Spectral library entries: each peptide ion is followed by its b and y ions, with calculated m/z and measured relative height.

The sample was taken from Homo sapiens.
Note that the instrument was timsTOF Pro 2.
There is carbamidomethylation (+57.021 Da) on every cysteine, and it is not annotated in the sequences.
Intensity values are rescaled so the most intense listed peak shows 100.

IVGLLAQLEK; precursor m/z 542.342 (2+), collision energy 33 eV
270.18 (94) b3 / 389.24 (96) y3 / 517.30 (68) y4 / 588.34 (39) y5 / 701.42 (29) y6 / 814.50 (57) y7 /
871.52 (100) y8 / 970.59 (60) y9

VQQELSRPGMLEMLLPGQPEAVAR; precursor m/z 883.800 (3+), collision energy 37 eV
246.16 (24) y2 / 416.26 (32) y4 / 421.23 (32) b7^2 / 462.75 (99) y9^2 / 485.24 (32) b4 / 519.29 (33) y10^2 /
563.79 (38) b10^2 / 598.32 (41) b5 / 620.33 (45) b11^2 / 641.35 (32) y12^2 / 642.36 (54) y6 / 684.85 (50) b12^2 /
685.35 (32) b6 / 750.37 (59) b13^2 / 770.42 (11) y7 / 806.91 (43) b14^2 / 827.44 (34) y8 / 841.45 (25) b7 /
856.45 (10) y16^2 / 863.45 (28) b15^2 / 904.97 (35) y17^2 / 911.98 (24) b16^2 / 924.49 (100) y9 / 983.02 (46) y18^2 /
995.53 (3) b9 / 1026.54 (33) y19^2 / 1037.57 (25) y10 / 1126.57 (18) b10 / 1147.60 (22) y21^2 / 1150.66 (21) y11 /
1211.63 (21) y22^2 / 1239.65 (17) b11 / 1368.69 (8) b12 / 1612.82 (9) b14

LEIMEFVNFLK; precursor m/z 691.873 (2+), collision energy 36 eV
243.13 (58) b2 / 356.22 (32) b3 / 407.27 (65) y3 / 487.26 (35) b4 / 521.31 (44) y4 / 616.30 (8) b5 /
620.38 (42) y5 / 767.45 (80) y6 / 896.49 (100) y7 / 1027.53 (79) y8 / 1140.61 (75) y9 / 1269.65 (41) y10

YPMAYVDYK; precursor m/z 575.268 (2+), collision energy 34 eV
310.18 (100) y2 / 425.20 (42) y3 / 463.20 (35) b4 / 524.27 (38) y4 / 687.33 (73) y5 / 758.37 (71) y6 /
840.36 (95) b7 / 889.41 (67) y7 / 986.47 (48) y8

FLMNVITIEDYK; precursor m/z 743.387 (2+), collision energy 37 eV
261.16 (56) b2 / 310.18 (67) y2 / 425.20 (60) y3 / 506.24 (62) b4 / 554.25 (47) y4 / 605.31 (20) b5 /
667.33 (58) y5 / 718.40 (20) b6 / 768.38 (63) y6 / 881.46 (100) y7 / 1094.57 (28) y9 / 1225.61 (38) y10

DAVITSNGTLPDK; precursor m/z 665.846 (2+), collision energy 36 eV
262.14 (73) y2 / 286.14 (90) b3 / 359.19 (100) y3 / 472.28 (49) y4 / 744.39 (88) y7 / 758.37 (42) b8 /
831.42 (77) y8 / 932.47 (49) y9 / 1045.55 (62) y10

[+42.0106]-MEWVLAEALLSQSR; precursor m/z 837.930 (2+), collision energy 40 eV
477.24 (10) y4 / 489.18 (49) b3 / 588.25 (100) b4 / 701.33 (30) b5 / 903.49 (78) y8 / 1087.61 (52) y10

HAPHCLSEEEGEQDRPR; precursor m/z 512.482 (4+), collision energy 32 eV
272.17 (81) y2 / 306.16 (24) b3 / 336.18 (45) y5^2 / 428.27 (75) y3 / 443.21 (43) b4 / 493.74 (100) y8^2 /
543.30 (84) y4 / 622.78 (8) y10^2 / 666.29 (69) y11^2 / 802.85 (51) y13^2 / 871.38 (63) y14^2

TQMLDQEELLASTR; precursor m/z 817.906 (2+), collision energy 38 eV
230.11 (87) b2 / 276.17 (100) y2 / 361.15 (84) b3 / 363.20 (73) y3 / 434.24 (56) y4 / 474.24 (53) b4 /
547.32 (83) y5 / 589.27 (44) b5 / 660.40 (61) y6 / 717.32 (23) b6 / 789.45 (53) y7 / 846.37 (18) b7 /
918.49 (57) y8 / 975.41 (25) b8 / 1046.55 (25) y9 / 1088.49 (32) b9 / 1161.57 (84) y10 / 1201.58 (29) b10 /
1272.61 (45) b11 / 1274.66 (35) y11 / 1359.65 (15) b12 / 1405.70 (7) y12